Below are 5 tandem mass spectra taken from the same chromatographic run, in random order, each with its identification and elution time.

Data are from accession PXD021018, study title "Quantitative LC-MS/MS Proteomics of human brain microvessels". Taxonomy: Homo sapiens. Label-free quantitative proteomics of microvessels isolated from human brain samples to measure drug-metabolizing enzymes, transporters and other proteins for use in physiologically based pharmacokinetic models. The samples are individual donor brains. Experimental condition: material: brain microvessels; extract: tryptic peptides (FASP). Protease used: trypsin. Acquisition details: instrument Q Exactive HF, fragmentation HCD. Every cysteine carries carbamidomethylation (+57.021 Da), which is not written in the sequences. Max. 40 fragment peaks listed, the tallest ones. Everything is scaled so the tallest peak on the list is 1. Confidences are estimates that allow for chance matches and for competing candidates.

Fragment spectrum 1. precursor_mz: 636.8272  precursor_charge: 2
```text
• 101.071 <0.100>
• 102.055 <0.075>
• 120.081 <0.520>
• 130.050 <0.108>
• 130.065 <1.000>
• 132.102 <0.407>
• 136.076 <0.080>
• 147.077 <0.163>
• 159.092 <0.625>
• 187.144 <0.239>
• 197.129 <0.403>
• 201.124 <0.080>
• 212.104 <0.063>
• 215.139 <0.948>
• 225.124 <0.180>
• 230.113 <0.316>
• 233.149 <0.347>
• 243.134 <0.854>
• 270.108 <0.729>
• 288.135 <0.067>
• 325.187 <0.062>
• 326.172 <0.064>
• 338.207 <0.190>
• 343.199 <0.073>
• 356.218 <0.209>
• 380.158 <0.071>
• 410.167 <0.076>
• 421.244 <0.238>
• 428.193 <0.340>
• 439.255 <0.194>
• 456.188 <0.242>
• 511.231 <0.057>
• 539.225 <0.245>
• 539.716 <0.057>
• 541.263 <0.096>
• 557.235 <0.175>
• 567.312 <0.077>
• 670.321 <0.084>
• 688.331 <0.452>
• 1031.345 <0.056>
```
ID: ELLTQPGDWTL
Certainty: 99%
Annotation: {"imm(Q)": 101.071, "a1": 102.055, "y1": 132.102, "imm(W)": 159.092, "int TQ-H2O": 212.104, "a2": 215.139, "b2-H2O": 225.124, "int TQ": 230.113, "y2": 233.149, "b2": 243.134, "int PGD": 270.108, "int WT": 288.135, "int LTQ-H2O": 325.187, "b3-H2O": 338.207, "int LTQ": 343.199, "b3": 356.218, "b4-H2O": 439.255, "int PGDW": 456.188, "int PGDWT": 557.235, "b5-H2O": 567.312, "y6-H2O": 670.321, "y6": 688.331}
Elution time: 159.3 minutes

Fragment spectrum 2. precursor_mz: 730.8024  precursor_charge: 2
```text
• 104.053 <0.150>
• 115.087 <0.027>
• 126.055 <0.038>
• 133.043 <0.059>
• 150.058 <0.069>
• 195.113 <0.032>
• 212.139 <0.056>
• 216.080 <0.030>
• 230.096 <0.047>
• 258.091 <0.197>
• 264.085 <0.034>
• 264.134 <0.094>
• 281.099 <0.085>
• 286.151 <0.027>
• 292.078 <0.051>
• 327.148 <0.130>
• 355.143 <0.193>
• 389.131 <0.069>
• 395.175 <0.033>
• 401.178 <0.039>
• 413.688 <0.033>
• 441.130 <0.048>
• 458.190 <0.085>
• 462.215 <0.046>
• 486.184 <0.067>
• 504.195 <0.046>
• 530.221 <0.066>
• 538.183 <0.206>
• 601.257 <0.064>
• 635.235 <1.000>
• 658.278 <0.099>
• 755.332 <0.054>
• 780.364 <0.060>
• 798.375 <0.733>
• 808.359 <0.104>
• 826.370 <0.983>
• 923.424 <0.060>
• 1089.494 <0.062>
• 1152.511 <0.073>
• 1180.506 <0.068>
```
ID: ERDEAGPAPPCMM
Certainty: 99%
Annotation: {"imm(M)": 104.053, "imm(C(cam))": 133.043, "y1": 150.058, "int PP": 195.113, "int PC-CO": 230.096, "int PC": 258.091, "int CM-CO": 264.085, "y2": 281.099, "b2": 286.151, "int CM": 292.078, "int PPC": 355.143, "int PCM": 389.131, "b3": 401.178, "b8 2+": 413.688, "y3": 441.130, "b9 2+": 462.215, "int PPCM": 486.184, "b4": 530.221, "y4": 538.183, "b5": 601.257, "y5": 635.235, "b6": 658.278, "b7": 755.332, "a8": 798.375, "b8-H2O": 808.359, "b8": 826.370, "b9": 923.424, "a11": 1152.511, "b11": 1180.506}
Elution time: 46.7 minutes

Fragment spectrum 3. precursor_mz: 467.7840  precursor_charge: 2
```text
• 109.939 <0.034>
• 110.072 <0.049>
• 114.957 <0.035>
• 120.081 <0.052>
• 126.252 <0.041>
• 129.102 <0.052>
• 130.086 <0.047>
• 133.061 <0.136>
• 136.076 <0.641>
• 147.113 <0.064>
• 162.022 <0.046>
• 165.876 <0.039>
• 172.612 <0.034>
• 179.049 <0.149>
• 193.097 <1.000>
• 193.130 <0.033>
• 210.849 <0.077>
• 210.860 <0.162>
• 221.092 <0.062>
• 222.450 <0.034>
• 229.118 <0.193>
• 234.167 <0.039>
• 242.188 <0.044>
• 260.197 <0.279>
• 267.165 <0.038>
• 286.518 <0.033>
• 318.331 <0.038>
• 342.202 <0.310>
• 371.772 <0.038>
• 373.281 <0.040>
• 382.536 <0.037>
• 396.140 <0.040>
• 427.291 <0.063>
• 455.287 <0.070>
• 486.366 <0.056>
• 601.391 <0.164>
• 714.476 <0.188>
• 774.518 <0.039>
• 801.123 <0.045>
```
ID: GYIDIILK
Certainty: 99%
Annotation: {"y1-H2O": 129.102, "y1-NH3": 130.086, "imm(Y)": 136.076, "y1": 147.113, "a2": 193.097, "b2": 221.092, "int ID": 229.118, "y2-H2O": 242.188, "y2": 260.197, "int IDI": 342.202, "y3": 373.281, "int IDII": 455.287, "y4": 486.366, "y5": 601.391, "y6": 714.476}
Elution time: 115.5 minutes

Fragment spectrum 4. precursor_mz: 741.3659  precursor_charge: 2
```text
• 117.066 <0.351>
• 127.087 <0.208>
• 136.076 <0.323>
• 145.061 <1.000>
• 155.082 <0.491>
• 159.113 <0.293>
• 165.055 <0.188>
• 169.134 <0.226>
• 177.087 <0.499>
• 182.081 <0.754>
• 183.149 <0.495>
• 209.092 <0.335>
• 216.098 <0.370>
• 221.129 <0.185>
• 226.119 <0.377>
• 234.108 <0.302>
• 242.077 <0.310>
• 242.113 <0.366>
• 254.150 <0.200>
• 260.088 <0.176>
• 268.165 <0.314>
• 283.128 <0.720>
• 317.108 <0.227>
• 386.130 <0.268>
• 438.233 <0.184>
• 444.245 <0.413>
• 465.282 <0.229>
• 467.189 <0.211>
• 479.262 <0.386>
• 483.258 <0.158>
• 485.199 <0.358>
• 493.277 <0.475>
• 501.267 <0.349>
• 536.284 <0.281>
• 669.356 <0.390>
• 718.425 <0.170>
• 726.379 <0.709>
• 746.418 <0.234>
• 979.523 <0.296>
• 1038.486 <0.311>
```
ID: GSDGSVGPVGPAGPIGSA
Certainty: 99%
Annotation: {"a2": 117.066, "int GP-CO": 127.087, "b2": 145.061, "int GP": 155.082, "y2": 177.087, "y3-H2O": 216.098, "int GPA": 226.119, "y3": 234.108, "b3-H2O": 242.077, "int VGP": 254.150, "b3": 260.088, "int GPI": 268.165, "b4": 317.108, "b5-H2O": 386.130, "y5": 444.245, "int PVGPAG": 479.262, "y6-H2O": 483.258, "b6-H2O": 485.199, "int PAGPIG": 493.277, "y6": 501.267, "y8": 669.356, "y9": 726.379, "y12": 979.523, "b13": 1038.486}
Elution time: 77.3 minutes

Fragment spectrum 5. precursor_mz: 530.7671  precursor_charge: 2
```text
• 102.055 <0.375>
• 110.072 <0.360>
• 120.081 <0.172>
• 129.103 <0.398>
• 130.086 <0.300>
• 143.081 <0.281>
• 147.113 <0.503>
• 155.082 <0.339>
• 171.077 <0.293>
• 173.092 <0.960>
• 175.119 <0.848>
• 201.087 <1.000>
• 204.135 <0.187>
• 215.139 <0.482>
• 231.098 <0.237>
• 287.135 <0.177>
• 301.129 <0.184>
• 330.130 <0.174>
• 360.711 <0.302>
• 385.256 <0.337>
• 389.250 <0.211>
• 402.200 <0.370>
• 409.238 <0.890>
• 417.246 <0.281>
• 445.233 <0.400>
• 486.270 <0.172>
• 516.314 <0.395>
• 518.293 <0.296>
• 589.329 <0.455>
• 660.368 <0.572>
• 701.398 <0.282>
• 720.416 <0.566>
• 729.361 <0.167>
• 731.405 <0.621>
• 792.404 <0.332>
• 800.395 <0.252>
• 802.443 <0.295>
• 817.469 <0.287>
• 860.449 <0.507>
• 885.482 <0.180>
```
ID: AEEAAAEITR
Certainty: 99%
Annotation: {"imm(E)": 102.055, "a2": 173.092, "y1": 175.119, "b2": 201.087, "b3": 330.130, "y3": 389.250, "y4": 518.293, "y5": 589.329, "y6": 660.368, "y7": 731.405, "y8": 860.449}
Elution time: 17.2 minutes